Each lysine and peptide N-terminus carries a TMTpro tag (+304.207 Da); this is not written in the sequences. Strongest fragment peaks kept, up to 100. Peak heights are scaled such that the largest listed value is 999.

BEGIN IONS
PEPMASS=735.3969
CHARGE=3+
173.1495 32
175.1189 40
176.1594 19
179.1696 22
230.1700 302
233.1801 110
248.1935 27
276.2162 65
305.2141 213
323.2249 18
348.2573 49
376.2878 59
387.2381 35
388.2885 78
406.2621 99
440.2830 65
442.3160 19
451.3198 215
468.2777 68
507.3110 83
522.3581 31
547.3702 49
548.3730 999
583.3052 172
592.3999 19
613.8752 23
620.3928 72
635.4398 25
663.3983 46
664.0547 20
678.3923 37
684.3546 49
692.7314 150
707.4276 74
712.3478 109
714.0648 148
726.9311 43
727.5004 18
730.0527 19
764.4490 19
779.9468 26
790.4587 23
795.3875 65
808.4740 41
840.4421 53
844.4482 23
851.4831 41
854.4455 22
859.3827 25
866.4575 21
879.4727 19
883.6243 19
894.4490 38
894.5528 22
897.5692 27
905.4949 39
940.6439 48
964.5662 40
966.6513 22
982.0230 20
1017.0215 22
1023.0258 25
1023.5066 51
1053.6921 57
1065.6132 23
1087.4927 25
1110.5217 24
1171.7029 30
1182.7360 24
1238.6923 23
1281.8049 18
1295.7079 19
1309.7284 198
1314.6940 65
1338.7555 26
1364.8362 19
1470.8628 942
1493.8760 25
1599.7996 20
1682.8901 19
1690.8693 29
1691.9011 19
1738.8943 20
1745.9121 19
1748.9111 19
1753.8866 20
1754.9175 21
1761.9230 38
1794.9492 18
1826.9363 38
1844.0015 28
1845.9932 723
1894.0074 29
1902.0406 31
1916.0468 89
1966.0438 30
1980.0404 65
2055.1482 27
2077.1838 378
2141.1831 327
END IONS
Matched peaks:
305.2141  tag ion
440.2830  a1
442.3160  y2++
451.3198  y1
468.2777  b1
583.3052  b2
684.3546  a3
712.3478  b3
714.0648  precursor-CH4SO+++
795.3875  b4-CH4SO
859.3827  b4
883.6243  y2
894.4490  b5-CH4SO
1053.6921  y4-CH4SO
1087.4927  b6
1110.5217  b7-CH4SO
1182.7360  y5-CH4SO
1281.8049  y6-CH4SO
Proposed sequence: YDEM[Oxidation]VESM[Oxidation]KK, probability 0.90
Molecular formula: C77[13C]21H161N15[15N]6O30S2
Calculated monoisotopic mass: 2203.1686 Da
Protein: 14-3-3 protein epsilon (Ywhae, P62259)
Residues: 20-29
Protein's organism: Mus musculus
Precursor neutral mass: 2203.169 Da

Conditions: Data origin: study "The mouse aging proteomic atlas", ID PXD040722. This sample is of Mus musculus origin. Experimental condition: strain: C57BL/6J; genotype: wild type; mixed in run: ages 6, 15, 24 and 30 months. enzyme=trypsin. The experiment used Orbitrap Fusion Lumos as its mass spectrometer.